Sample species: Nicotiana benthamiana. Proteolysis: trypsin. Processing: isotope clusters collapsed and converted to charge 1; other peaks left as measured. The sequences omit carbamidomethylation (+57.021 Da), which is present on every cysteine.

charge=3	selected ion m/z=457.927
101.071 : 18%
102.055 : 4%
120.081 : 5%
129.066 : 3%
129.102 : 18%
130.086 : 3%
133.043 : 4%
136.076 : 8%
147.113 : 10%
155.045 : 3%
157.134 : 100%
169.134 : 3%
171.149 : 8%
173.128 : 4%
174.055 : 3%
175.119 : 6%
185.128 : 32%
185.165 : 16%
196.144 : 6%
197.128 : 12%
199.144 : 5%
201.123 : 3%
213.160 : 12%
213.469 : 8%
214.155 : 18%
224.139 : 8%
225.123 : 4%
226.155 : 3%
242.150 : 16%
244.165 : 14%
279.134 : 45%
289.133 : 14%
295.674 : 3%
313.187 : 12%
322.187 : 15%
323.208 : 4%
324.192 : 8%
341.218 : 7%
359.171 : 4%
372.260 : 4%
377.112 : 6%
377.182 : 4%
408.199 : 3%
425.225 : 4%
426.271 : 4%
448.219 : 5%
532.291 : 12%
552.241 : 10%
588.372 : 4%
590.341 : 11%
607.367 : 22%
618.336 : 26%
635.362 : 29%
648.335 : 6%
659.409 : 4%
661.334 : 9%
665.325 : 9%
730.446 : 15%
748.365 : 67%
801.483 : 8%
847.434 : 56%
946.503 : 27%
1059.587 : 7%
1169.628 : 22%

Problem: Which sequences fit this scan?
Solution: ALQLVVSECKPK, probability 99%

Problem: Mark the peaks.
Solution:
101.071,immonium Q
102.055,immonium E
129.102,y1-H2O
130.086,y1-NH3
133.043,immonium C(cam)
147.113,y1
157.134,a2
171.149,internal VV-CO
185.128,b2
185.165,internal LV-CO
199.144,internal VV
213.160,internal LV
214.155,internal LQ-CO
226.155,y2-H2O
242.150,internal LQ
244.165,y2
289.133,internal CK
313.187,b3
341.218,internal QLV
372.260,y3
377.112,internal SEC
426.271,b4
532.291,y4
661.334,y5
748.365,y6
847.434,y7
946.503,y8
1059.587,y9
1169.628,y10-H2O

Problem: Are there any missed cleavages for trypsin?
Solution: No missed sites.

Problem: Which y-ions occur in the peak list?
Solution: y1, y2, y3, y4, y5, y6, y7, y8 and y9.

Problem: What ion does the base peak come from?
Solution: The peak at m/z 157.134 comes from a2, that is, the first 2 residues (AL), charge 1+, minus CO.

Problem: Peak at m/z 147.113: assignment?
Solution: m/z 147.113 represents y1, namely the last residue (K), charge 1+.